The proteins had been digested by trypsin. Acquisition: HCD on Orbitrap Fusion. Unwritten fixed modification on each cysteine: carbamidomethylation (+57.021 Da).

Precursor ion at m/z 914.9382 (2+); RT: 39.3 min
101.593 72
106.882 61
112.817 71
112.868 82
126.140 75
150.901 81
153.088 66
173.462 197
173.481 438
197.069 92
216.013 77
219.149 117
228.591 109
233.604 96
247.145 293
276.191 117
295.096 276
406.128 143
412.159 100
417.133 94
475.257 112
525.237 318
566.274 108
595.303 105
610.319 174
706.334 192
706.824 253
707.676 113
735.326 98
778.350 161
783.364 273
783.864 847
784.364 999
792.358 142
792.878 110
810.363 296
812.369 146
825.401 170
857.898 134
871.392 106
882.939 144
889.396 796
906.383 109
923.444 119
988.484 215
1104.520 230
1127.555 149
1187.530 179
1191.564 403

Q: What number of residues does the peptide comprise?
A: Residues: 16.

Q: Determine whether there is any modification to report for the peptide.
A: Yes, specifically oxidation on M15.

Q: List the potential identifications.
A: VFYDISSKPPATVEM(+15.99)E
Assignment confidence: almost certain

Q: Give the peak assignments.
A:
mz,ion
295.096,y2
792.358,y7
889.396,y8
1104.520,y10
1191.564,y11
247.145,b2
525.237,b4
812.369,b7
406.128,y3-H2O
825.401,y8-CH4SO
871.392,y8-H2O
1127.555,y11-CH4SO
783.364,y14-NH3++
923.444,b8-NH3
219.149,a2
882.939,prec-CH4SO++

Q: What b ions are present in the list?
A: b2, b4 and b7.

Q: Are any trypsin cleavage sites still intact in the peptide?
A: No.

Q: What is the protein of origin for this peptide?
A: GMP synthase [glutamine-hydrolyzing] (gua2, B6K7C6), residues 524 to 539.

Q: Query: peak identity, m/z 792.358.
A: Peak at m/z 792.358, assigned y7: the last 7 residues (PATVEME), charge 1+.